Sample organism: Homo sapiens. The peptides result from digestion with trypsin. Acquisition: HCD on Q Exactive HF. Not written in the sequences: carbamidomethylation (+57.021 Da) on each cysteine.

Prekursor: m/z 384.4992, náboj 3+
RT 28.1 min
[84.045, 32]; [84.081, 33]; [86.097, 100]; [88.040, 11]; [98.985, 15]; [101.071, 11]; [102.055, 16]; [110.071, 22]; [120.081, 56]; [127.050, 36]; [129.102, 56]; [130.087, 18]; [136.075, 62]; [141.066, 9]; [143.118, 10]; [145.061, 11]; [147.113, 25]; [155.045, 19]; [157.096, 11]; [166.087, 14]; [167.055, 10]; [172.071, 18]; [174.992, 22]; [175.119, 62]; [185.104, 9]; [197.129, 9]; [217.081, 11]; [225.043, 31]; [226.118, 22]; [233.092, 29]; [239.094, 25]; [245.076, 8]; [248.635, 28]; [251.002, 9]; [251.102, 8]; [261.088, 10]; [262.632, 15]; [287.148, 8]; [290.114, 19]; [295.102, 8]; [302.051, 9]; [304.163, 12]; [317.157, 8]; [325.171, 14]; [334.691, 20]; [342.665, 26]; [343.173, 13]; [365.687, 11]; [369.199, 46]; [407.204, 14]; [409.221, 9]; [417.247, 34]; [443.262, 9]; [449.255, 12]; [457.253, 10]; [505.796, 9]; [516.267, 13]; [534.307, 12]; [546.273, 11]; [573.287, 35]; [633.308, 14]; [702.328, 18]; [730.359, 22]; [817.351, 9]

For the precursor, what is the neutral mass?
1150.476 Da, which is the difference m/z − 1.00728 multiplied by 3.

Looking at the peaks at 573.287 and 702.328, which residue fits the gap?
A gap of 129.041 fits glutamate (E), residue mass 129.043.

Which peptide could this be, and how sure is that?
GNYDEGFGHR
Conf.: very high

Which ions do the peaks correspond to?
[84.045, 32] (imm E-H2O); [84.081, 33] (?); [86.097, 100] (?); [88.040, 11] (imm D); [98.985, 15] (?); [101.071, 11] (?); [102.055, 16] (imm E); [110.071, 22] (imm H); [120.081, 56] (imm F); [127.050, 36] (?); [129.102, 56] (?); [130.087, 18] (?); [136.075, 62] (imm Y); [141.066, 9] (?); [143.118, 10] (?); [145.061, 11] (?); [147.113, 25] (?); [155.045, 19] (b2-NH3+); [157.096, 11] (?); [166.087, 14] (?); [167.055, 10] (?); [172.071, 18] (b2+); [174.992, 22] (?); [175.119, 62] (y1+); [185.104, 9] (y3++); [197.129, 9] (?); [217.081, 11] (?); [225.043, 31] (?); [226.118, 22] (?); [233.092, 29] (?); [239.094, 25] (?); [245.076, 8] (?); [248.635, 28] (?); [251.002, 9] (?); [251.102, 8] (?); [261.088, 10] (?); [262.632, 15] (?); [287.148, 8] (y5++); [290.114, 19] (?); [295.102, 8] (?); [302.051, 9] (?); [304.163, 12] (?); [317.157, 8] (?); [325.171, 14] (?); [334.691, 20] (?); [342.665, 26] (y6-H2O++); [343.173, 13] (?); [365.687, 11] (?); [369.199, 46] (y3+); [407.204, 14] (?); [409.221, 9] (?); [417.247, 34] (?); [443.262, 9] (?); [449.255, 12] (?); [457.253, 10] (?); [505.796, 9] (?); [516.267, 13] (y4+); [534.307, 12] (?); [546.273, 11] (?); [573.287, 35] (y5+); [633.308, 14] (?); [702.328, 18] (y6+); [730.359, 22] (?); [817.351, 9] (y7+)